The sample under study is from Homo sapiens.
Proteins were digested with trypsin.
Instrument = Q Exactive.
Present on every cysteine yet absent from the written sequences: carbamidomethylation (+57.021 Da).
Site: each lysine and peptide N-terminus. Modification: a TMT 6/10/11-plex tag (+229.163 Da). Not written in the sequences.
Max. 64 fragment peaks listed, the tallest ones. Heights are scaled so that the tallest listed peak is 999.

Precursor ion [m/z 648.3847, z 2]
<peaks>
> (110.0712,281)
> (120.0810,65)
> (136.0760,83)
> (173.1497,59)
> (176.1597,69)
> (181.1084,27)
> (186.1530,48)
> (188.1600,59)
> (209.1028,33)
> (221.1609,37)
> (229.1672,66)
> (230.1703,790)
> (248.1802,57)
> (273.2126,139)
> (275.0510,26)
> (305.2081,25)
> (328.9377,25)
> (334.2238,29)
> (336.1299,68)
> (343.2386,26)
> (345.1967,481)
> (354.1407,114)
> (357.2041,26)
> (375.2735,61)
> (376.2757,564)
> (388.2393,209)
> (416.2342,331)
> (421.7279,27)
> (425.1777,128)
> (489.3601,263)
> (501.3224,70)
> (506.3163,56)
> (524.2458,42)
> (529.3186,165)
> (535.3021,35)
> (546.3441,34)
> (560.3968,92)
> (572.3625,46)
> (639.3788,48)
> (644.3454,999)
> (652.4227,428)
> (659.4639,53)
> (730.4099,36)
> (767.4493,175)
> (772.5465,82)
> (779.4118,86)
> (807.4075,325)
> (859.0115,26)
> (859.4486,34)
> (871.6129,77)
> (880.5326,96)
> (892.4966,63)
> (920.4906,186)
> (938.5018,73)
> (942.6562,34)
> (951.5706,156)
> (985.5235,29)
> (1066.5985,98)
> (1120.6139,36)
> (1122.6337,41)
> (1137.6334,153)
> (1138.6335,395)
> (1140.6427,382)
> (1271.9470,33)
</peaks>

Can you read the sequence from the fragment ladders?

For precursor m/z 648.3847 and charge 2+: neutral mass 1294.755 Da.

y-ion ladder, read starting at the C-terminus, from H2O plus a proton (19.018):
y1 376.2757: +357.2579 = K(+229.16)
y2 489.3601: +113.0844 = L/I
y3 652.4227: +163.0626 = Y
y4 767.4493: +115.0266 = D
y5 880.5326: +113.0833 = L/I
y6 951.5706: +71.0380 = A
What remains between the final y ion and the whole peptide (MH+)? 344.19 = D with the terminal +229.16

b fragments, read from the N-terminus, starting with one proton (1.007):
b1 345.1967: +344.1894 = D with the terminal +229.16
b2 416.2342: +71.0375 = A
b3 529.3186: +113.0844 = L/I
b4 644.3454: +115.0268 = D
b5 807.4075: +163.0621 = Y
b6 920.4906: +113.0831 = L/I
Step from the final b ion to the whole peptide (MH+ - H2O): 357.26 = K(+229.16)

With a calculated mass of 1294.754 Da, DALDYLK is the matched peptide. Telling L from I takes more than these masses.

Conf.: 99%
Peak annotations:
136.0760	immonium Y
230.1703	whole tag
345.1967	b1
376.2757	y1
388.2393	a2
416.2342	b2
489.3601	y2
501.3224	a3
529.3186	b3
639.3788	p-H2O^2
644.3454	b4
652.4227	y3
767.4493	y4
779.4118	a5
807.4075	b5
880.5326	y5
892.4966	a6
920.4906	b6
951.5706	y6